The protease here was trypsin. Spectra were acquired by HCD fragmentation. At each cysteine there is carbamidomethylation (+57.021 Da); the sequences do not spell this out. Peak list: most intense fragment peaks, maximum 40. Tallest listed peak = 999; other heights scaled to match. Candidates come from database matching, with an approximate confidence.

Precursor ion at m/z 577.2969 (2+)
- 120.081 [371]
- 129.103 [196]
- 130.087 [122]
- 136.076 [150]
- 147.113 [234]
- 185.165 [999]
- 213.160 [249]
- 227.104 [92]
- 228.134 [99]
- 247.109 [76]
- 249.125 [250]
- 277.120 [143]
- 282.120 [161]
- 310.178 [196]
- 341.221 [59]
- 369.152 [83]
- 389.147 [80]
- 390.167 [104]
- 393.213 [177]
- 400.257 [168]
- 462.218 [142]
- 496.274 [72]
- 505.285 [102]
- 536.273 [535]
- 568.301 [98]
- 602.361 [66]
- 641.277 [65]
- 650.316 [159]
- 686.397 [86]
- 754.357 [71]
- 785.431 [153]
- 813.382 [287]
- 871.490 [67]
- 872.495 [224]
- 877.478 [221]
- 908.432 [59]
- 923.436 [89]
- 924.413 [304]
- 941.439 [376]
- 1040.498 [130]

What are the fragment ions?
y1 +K at 147.11, y2 +Y at 310.18, y4 +PE at 536.27, y5 +N at 650.32, y6 +Y at 813.38, y7 +Q at 941.44, y8 +V at 1040.50, b2 +IV at 213.16, b3 +Q at 341.22, y1-H2O at 129.10, y1-NH3 at 130.09, y7-H2O at 923.44, y7-NH3 at 924.41, y7-H2O^2+ at 462.22, a2 at 185.17, internal PE at 227.10, internal VQ at 228.13, internal PEY at 390.17, imm Y at 136.08

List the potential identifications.
IVQYNPEYK - 90%

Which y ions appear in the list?
y1, y2, y4, y5, y6, y7 and y8.

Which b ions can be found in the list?
b2 and b3.

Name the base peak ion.
mz=185.165; ion=a2; description=the first 2 residues (IV), charge 1+, minus CO